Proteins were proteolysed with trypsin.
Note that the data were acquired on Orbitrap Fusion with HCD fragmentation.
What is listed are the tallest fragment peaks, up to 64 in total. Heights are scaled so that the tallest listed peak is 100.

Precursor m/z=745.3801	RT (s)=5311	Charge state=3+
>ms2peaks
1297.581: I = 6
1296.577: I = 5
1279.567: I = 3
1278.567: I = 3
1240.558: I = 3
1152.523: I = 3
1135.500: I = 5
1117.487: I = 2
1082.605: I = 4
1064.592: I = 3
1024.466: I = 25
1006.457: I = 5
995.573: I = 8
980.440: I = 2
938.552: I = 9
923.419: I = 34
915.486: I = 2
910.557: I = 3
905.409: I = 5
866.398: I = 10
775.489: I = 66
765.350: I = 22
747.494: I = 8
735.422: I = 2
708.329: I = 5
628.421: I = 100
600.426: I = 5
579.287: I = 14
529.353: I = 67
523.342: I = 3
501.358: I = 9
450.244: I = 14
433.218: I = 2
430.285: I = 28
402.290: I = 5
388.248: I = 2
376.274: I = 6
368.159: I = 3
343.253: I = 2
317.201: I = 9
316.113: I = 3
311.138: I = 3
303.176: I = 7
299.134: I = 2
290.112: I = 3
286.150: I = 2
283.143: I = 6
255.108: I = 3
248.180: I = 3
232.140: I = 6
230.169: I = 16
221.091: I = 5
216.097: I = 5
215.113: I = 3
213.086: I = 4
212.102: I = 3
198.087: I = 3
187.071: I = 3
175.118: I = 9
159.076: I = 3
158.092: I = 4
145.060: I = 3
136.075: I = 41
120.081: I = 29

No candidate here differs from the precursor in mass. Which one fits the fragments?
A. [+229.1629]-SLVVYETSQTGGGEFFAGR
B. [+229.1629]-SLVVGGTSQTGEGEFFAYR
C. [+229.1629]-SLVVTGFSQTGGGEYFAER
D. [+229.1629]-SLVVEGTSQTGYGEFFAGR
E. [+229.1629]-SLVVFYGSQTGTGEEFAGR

The answer is E.

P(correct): 0.99
Peak assignments:
120.081 Imm-F
136.075 Imm-Y
145.060 GS internal
158.092 y(1)-NH3
159.076 TG internal
175.118 y(1)
187.071 GE internal
198.087 SQ-H2O internal
215.113 y(2)-NH3
216.097 SQ internal
221.091 YG internal
230.169 cleaved tag
232.140 y(2)
283.143 FY-CO internal
286.150 y(3)-NH3
303.176 y(3)
311.138 FY internal
316.113 GEE internal
317.201 b(1)
368.159 FYG internal
402.290 a(2)
430.285 b(2)
433.218 y(4)-NH3
450.244 y(4)
501.358 a(3)
529.353 b(3)
579.287 y(5)
600.426 a(4)
628.421 b(4)
708.329 y(6)
747.494 a(5)
765.350 y(7)
775.489 b(5)
866.398 y(8)
905.409 y(9)-H2O
910.557 a(6)
923.419 y(9)
938.552 b(6)
995.573 b(7)
1006.457 y(10)-H2O
1024.466 y(10)
1064.592 b(8)-H2O
1082.605 b(8)
1135.500 y(11)-NH3
1152.523 y(11)
1278.567 y(13)-H2O
1279.567 y(13)-H2O 13C
1296.577 y(13)
1297.581 y(13) 13C